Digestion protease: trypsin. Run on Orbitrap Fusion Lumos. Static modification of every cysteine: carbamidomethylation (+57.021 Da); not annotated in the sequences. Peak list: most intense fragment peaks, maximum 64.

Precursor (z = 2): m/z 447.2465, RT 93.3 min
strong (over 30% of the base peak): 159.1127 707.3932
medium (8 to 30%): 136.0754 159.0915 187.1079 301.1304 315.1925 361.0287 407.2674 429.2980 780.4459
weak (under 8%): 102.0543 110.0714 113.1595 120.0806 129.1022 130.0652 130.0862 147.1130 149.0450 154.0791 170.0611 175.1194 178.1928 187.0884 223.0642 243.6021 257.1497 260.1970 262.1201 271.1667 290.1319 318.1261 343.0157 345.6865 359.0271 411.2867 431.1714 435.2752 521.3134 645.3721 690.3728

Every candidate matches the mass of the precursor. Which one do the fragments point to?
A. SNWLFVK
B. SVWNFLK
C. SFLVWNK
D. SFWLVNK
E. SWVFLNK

B, i.e. SVWNFLK.

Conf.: 99%
Annotated peaks:
120.08 → immonium F
129.10 → y1-H2O
130.09 → y1-NH3
147.11 → y1
159.09 → immonium W
159.11 → a2
187.11 → b2
260.20 → y2
262.12 → NF internal
301.13 → WN internal
345.69 → y5-NH3++
407.27 → y3
521.31 → y4
690.37 → y5-NH3
707.39 → y5